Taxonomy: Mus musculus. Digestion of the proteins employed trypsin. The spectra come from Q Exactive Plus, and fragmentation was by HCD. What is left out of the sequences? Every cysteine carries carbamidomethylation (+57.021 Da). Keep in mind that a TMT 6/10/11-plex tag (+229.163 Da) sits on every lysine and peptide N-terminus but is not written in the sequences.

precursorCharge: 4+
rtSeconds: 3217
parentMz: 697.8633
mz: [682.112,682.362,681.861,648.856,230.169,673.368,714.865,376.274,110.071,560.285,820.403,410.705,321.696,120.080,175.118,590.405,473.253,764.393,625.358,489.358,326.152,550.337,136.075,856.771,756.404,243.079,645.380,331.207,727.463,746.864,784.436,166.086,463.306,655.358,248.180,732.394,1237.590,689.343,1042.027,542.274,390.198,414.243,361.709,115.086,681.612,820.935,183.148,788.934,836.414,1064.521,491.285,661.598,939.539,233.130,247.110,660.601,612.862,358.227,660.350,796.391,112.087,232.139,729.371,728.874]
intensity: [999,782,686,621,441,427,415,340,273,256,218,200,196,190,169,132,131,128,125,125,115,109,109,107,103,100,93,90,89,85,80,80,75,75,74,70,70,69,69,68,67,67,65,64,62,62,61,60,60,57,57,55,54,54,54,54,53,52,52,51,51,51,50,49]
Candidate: GAAGRPLELSDFRM[Oxidation]EESFSSK - very likely, 90%
Modified residues: oxidation on M14
Calculated monoisotopic mass: 2787.4267 Da
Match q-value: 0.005
Protein: Lamina-associated polypeptide 2, isoforms beta/delta/epsilon/gamma (Tmpo, Q61029)
Protein's organism: Mus musculus
Neutral mass: 2787.424 Da
Order not fixed by the main ion series: G1-A2, A3-R5, P6-E8, L9-D11, F12-E16, S17-F18
Interpreted peaks:
| m/z | ion |
|---|---|
| 112.087 | R-NH3 immonium |
| 120.080 | F immonium |
| 230.169 | tag ion |
| 321.696 | b5^2 |
| 358.227 | b2 |
| 361.709 | b6-NH3^2 |
| 376.274 | y1 |
| 463.306 | y2 |
| 491.285 | b8^2 |
| 550.337 | y3 |
| 625.358 | b5-NH3 |
| 648.856 | b11^2 |
| 681.861 | prec-CH4SO^4 |
| 682.112 | prec-CH4SO^4 13C |
| 682.362 | prec-CH4SO^4 13C2 |
| 714.865 | y10-CH4SO^2 |
| 746.864 | y10^2 |
| 784.436 | y5 |